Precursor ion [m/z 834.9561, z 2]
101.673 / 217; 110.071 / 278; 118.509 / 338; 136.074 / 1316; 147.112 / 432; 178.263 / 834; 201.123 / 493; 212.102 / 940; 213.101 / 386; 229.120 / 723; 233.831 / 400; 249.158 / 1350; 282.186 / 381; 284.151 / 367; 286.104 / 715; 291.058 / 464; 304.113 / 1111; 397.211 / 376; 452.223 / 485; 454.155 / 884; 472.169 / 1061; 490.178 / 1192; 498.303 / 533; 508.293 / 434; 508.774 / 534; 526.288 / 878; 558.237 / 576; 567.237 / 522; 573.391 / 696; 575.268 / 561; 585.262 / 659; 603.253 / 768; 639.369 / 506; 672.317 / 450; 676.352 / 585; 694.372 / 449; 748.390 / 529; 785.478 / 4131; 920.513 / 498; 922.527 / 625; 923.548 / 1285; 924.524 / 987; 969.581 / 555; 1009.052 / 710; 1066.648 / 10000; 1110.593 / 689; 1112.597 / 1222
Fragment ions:
  147.112 y1
  573.391 y5
  785.478 y7
  969.581 y9
  1066.648 y10
  490.178 b5
  603.253 b6
  639.369 y12-NH3(2+)
  472.169 b5-H2O
  585.262 b6-H2O
  575.268 a6
  201.123 SI internal
  229.120 DL internal
  286.104 DST-H2O internal
  304.113 DST internal
  526.288 PDSII internal
Candidate: ADSTDLPAIPDSIILK
Chance of being right: 90%
PTMs: none
Molecular formula: C74H125N17O26
Theoretical neutral mass: 1667.8982 Da
Precursor error: -0.3 ppm
Matched intensity: 55%
Backbone bonds with an ion: 6 of 15
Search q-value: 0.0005
Neutral mass: 1667.898 Da
Residues whose order the peaks leave open: A1-D5, A8-I9, P10-D11, S12-L15

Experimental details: Sample details: organism: Saccharomyces cerevisiae. The protease used was trypsin. Fragmentation mode: HCD.